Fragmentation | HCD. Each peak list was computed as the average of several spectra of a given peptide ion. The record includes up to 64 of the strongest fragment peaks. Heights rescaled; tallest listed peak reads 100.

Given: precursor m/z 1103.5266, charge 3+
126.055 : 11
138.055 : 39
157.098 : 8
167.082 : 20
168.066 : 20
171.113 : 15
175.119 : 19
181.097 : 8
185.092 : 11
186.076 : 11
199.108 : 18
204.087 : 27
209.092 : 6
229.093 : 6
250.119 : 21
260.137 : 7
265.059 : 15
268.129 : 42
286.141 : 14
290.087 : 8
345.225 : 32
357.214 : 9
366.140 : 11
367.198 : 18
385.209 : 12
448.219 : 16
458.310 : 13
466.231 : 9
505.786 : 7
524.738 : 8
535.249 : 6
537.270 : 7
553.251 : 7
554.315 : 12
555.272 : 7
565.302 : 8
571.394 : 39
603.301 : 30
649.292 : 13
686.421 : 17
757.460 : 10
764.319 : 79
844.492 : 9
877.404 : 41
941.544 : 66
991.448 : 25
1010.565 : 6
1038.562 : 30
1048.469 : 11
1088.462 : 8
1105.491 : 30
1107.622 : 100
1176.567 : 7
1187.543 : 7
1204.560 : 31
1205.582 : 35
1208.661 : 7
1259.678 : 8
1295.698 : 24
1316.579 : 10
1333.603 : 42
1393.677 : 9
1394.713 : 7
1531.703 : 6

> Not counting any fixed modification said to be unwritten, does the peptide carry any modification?
Yes. Present: an iTRAQ 4-plex tag on the N-terminus and phosphorylation on S22.

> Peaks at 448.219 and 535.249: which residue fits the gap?
The residue matching the gap of 87.030 is serine (S), residue mass 87.032.

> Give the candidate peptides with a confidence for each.
* [iTRAQ4plex]-DTSSNDINGGVEPTPSTVSTPS[Phospho]PSADLLGLR (firm, 99%)

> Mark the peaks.
175.119 y1+ +R
345.225 y3+ +GL
458.310 y4+ +L
571.394 y5+ +L
686.421 y6+ +D
757.460 y7+ +A
844.492 y8+ +S
941.544 y9+ +P
603.301 y11++ +PS[Phospho]
1393.677 y13+ +ST
260.137 b1+ +[iTRAQ4plex]-D
448.219 b3+ +TS
535.249 b4+ +S
649.292 b5+ +N
764.319 b6+ +D
877.404 b7+ +I
991.448 b8+ +N
1048.469 b9+ +G
1105.491 b10+ +G
1204.560 b11+ +V
1333.603 b12+ +E
1531.703 b14+ +PT
1010.565 y10-H3PO4+
505.786 y10-H3PO4++
1107.622 y11-H3PO4+
554.315 y11-H3PO4++
1208.661 y12-H3PO4+
1295.698 y13-H3PO4+
1088.462 b10-NH3+
1187.543 b11-NH3+
1316.579 b12-NH3+
1176.567 a11+
157.098 GV internal
167.082 PS-H2O internal
171.113 LG internal
181.097 PT-H2O internal
185.092 PS internal
199.108 PT internal
229.093 NGG internal
265.059 PS[Phospho] internal
268.129 GVE-H2O internal
286.141 GVE internal
385.209 PSTV internal
1205.582 b11+ iso1

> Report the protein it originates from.
AP-2 complex subunit alpha-1 (Ap2a1, P17426), residues 634 to 664.

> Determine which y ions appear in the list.
y1, y3, y4, y5, y6, y7, y8, y9, y11 and y13.

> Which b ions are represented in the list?
b1, b3, b4, b5, b6, b7, b8, b9, b10, b11, b12 and b14.